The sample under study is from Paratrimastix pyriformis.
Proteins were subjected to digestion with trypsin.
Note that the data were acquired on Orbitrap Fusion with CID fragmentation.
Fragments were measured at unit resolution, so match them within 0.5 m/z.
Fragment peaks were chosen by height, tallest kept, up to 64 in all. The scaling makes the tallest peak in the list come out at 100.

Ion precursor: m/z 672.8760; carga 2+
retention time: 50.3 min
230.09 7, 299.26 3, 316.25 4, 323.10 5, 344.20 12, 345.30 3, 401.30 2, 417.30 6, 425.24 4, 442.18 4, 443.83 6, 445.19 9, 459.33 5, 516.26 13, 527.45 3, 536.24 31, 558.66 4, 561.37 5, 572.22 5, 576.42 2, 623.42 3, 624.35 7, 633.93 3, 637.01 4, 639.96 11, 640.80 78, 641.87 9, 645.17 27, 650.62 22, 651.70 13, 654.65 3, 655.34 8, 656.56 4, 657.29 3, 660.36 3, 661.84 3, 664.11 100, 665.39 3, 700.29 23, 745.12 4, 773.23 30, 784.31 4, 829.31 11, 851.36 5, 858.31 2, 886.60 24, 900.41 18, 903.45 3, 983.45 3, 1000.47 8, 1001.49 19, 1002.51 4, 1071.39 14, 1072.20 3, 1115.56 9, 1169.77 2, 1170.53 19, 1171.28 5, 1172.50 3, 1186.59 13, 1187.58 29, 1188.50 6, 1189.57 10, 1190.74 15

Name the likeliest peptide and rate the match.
{"[TMT6plex]-NTAEQINAVR": 0.99}

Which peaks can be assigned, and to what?
459.33 → y4
572.22 → y5
700.29 → y6
829.31 → y7
900.41 → y8
1001.49 → y9
344.20 → b1
445.19 → b2
516.26 → b3
645.17 → b4
773.23 → b5
886.60 → b6
1000.47 → b7
1071.39 → b8
1170.53 → b9
316.25 → a1
417.30 → a2
664.11 → parent-18^2+
1002.51 → y9 13C
1072.20 → b8 13C

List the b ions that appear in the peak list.
b1, b2, b3, b4, b5, b6, b7, b8 and b9.

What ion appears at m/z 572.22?
The peak at m/z 572.22 is the ion y5, which here means the last 5 residues (INAVR), charge 1+.

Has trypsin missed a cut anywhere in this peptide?
No.

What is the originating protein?
SPFH domain/band 7 family protein (PAPYR_5091, A0ABQ8UII3), residues 350 to 359.